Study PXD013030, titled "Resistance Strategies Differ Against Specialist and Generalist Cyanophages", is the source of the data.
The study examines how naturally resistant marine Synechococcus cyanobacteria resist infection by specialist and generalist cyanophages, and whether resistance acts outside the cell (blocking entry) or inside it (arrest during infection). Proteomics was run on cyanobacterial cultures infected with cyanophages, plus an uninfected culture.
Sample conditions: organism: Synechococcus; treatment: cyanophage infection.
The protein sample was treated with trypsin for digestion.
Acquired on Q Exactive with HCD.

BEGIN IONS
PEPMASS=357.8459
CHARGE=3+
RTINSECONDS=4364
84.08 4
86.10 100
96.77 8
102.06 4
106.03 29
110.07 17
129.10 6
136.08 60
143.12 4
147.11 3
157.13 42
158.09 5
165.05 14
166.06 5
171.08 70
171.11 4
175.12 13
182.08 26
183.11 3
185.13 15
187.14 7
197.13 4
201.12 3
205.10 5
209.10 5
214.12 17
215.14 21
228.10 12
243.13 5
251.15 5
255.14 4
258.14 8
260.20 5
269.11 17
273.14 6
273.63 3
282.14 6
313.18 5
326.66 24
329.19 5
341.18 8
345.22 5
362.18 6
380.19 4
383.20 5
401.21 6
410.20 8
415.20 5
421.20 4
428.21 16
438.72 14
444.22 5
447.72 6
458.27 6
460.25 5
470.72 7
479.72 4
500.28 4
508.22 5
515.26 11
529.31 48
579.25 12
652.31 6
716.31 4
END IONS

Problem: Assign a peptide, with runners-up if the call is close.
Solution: LEIHADAM(+15.99)R
Estimated confidence: 99%
Other contenders: none found

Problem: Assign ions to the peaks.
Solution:
86.10 imm(L/I)
102.06 imm(E)
110.07 imm(H)
158.09 y1-NH3+
175.12 y1+
215.14 a2+
243.13 b2+
329.19 y3-CH4SO+
362.18 internal EIH-H2O
380.19 internal EIH
383.20 y7-CH4SO++
415.20 y7++
444.22 y4-CH4SO+
447.72 y8-CH4SO++
470.72 y8-H2O++
479.72 y8++
508.22 y4+
515.26 y5-CH4SO+
579.25 y5+
716.31 y6+

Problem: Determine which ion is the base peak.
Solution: At m/z 86.10: imm(L/I), corresponding to the immonium ion of leucine or isoleucine.

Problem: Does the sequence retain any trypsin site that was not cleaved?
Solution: No, none.